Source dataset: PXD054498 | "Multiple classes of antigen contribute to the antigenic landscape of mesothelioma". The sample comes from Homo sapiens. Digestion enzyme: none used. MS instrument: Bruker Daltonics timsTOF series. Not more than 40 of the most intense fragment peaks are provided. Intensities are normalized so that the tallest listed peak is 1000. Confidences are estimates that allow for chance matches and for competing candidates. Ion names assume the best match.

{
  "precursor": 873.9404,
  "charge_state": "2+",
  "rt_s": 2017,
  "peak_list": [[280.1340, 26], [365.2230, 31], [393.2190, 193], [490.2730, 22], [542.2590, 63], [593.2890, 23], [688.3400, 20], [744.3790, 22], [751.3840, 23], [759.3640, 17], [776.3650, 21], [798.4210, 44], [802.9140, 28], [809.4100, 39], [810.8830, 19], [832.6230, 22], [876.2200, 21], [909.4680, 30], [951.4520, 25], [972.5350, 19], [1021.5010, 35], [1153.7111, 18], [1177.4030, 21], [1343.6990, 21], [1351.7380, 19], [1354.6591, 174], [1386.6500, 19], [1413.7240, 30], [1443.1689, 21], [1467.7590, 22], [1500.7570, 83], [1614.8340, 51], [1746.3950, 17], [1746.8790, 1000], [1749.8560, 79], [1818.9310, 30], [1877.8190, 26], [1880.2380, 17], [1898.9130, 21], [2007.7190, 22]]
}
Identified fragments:
- 280.1340: b3
- 365.2230: a4
- 393.2190: b4
- 490.2730: b5
- 542.2590: y5
- 798.4210: b16-H2O++
- 802.9140: y15++
- 809.4100: y8
- 1354.6591: y13
- 1413.7240: b14
- 1467.7590: y14
- 1500.7570: b15
- 1746.8790: parent
Putative peptide: AAHLPAEFTPAVHASLD
Confidence: very strong, 99%
Alternative assignments: n/a
Elemental formula: C79H119N21O24 | Calculated mass: 1745.8737 Da | Precursor error: -4.3 ppm | Share of listed intensity explained: 72% | Backbone bonds with an ion: 8 of 16 | From protein: Hemoglobin subunit alpha (HBA1, P69905) | Protein positions: 111-127 | Observed mass: 1745.866 Da | Order taken from the database: A6-T9, P10-V12, H13-A14, L16-D17